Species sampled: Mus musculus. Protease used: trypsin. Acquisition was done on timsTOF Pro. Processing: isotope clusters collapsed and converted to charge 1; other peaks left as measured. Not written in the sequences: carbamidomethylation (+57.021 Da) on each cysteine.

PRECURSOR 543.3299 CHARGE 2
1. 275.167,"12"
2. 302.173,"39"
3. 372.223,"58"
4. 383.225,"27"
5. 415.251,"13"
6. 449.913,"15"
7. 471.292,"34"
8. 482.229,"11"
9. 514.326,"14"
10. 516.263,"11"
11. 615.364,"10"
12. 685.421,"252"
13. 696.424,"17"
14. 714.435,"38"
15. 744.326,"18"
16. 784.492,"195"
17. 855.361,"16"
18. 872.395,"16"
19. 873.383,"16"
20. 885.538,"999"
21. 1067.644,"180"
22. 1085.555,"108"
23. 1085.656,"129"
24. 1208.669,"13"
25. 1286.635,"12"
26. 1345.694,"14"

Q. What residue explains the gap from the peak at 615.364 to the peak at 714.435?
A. Between the peaks lies a gap of 99.071, matching valine (V), for which the residue mass is 99.068.

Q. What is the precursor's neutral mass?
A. In daltons, 1084.645, from (m/z − 1.00728) × 2.

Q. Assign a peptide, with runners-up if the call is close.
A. TVTVK(hib)VPQK - 90%

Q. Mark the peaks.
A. 275.167 y2+, 302.173 b3+, 372.223 y3+, 383.225 b4-H2O+, 415.251 int(TVK(hib)), 471.292 y4+, 615.364 b5+, 685.421 y5+, 696.424 b6-H2O+, 714.435 b6+, 784.492 y6+, 885.538 y7+, 1085.656 precursor+